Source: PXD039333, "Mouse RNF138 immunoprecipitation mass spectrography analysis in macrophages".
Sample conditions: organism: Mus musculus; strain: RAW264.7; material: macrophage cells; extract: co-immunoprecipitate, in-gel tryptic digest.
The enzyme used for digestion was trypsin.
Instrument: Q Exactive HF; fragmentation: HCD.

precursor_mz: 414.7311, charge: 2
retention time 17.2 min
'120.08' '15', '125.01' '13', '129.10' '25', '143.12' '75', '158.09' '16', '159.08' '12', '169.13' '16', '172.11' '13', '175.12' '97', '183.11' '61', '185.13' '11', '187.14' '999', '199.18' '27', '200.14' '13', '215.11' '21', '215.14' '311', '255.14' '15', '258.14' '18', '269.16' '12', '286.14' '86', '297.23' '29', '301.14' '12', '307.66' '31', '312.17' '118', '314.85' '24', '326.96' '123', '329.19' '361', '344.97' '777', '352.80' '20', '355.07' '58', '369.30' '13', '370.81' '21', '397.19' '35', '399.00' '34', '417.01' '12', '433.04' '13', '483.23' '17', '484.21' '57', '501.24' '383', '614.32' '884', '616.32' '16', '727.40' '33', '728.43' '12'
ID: TLLD[Carbamidomethyl]PGR - 90%
Formula: C35H61N11O12 | Matched intensity: 69% | Neutral mass: 827.448 Da
Fragment matches:
158.09,y1-NH3
175.12,y1
187.14,a2
215.11,y2-NH3
215.14,b2
258.14,internal LD[Carbamidomethyl]-CO
286.14,internal LD[Carbamidomethyl]
307.66,y5++
312.17,y3-NH3
329.19,y3
483.23,y4-H2O
484.21,y4-NH3
501.24,y4
614.32,y5
727.40,y6